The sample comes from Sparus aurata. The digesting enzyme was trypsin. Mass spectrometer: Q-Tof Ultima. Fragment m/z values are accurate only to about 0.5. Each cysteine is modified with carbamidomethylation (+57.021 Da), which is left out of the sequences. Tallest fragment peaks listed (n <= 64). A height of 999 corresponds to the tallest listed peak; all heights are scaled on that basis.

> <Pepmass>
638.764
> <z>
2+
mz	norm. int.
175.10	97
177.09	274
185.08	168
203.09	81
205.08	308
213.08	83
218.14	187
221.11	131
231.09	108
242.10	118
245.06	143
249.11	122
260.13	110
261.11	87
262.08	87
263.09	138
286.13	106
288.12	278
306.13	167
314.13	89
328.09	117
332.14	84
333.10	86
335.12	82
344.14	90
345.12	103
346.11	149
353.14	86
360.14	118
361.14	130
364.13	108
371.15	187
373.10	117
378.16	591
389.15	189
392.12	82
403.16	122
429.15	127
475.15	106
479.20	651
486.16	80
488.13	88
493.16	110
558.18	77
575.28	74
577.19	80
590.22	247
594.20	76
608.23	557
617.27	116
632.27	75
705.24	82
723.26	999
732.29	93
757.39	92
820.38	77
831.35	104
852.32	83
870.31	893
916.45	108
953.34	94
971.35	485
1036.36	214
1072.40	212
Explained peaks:
177.09 a2
205.08 b2
218.14 y2
288.12 b3-H2O
306.13 b3
360.14 y3-H2O
361.14 y3-NH3
378.16 y3
389.15 b4-H2O
479.20 y4
486.16 y8 2+
590.22 y5-H2O
608.23 y5
705.24 y6-H2O
723.26 y6
852.32 y7-H2O
870.31 y7
953.34 y8-H2O
971.35 y8
1072.40 y9
Assignment: GFTTFDETCAK (prob. 0.99)
Explained intensity: 58%; Backbone bonds with an ion: 8 of 10; Species: Sparus aurata